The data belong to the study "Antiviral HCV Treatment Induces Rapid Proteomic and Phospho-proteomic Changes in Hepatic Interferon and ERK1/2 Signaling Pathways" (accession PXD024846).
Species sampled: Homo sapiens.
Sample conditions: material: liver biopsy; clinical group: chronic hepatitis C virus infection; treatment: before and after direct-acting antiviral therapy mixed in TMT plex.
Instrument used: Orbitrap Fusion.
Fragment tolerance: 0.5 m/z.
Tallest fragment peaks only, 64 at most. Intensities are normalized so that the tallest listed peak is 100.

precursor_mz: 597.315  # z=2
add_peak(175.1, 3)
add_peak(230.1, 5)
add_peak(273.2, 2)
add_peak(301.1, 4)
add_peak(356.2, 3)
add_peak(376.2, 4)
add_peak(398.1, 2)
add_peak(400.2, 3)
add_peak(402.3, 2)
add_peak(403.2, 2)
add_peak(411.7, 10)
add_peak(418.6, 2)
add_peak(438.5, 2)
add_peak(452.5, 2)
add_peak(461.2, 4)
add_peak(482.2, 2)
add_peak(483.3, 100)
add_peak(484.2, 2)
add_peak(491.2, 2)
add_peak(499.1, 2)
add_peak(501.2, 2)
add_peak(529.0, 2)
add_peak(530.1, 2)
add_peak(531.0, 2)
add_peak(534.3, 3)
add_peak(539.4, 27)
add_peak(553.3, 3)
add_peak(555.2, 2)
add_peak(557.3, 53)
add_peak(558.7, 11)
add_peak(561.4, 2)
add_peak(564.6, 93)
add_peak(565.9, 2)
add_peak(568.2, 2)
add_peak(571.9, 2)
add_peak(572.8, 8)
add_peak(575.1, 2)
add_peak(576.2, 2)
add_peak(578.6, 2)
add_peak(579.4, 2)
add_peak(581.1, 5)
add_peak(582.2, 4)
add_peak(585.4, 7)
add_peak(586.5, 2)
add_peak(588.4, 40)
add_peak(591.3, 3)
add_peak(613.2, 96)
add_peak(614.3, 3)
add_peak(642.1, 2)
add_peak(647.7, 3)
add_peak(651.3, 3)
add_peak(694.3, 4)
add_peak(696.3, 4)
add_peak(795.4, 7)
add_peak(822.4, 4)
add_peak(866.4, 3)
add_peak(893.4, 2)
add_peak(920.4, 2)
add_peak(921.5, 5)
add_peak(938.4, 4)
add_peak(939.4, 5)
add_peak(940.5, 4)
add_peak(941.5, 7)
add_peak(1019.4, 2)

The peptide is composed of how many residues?
Length: 8 residues.

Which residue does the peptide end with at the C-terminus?
That is arginine (R).

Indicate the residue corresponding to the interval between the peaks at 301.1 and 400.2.
The gap equals 99.1 and corresponds to valine (V), which has a residue mass of 99.1.

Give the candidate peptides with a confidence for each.
[+229.1629]-AVT[+79.9663]PNQVR, 0.99

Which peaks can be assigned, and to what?
y1 at 175.1, y3 at 402.3, y5 at 613.2, b1 at 301.1, b2 at 400.2, b3 at 581.1, b6 at 920.4, b7 at 1019.4, y4-NH3 at 499.1, y6-H3PO4 at 696.3, y7-H3PO4 at 795.4, b3-H3PO4 at 483.3, b5-H3PO4 at 694.3, b6-H3PO4 at 822.4, b7-H3PO4 at 921.5, a1 at 273.2, a3 at 553.3, prec-H2O^2+ at 588.4, b3-H3PO4 iso1 at 484.2, y5 iso1 at 614.3

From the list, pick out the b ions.
b1, b2, b3, b6 and b7.

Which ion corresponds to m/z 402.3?
At m/z 402.3: y3, corresponding to the last 3 residues (QVR), charge 1+.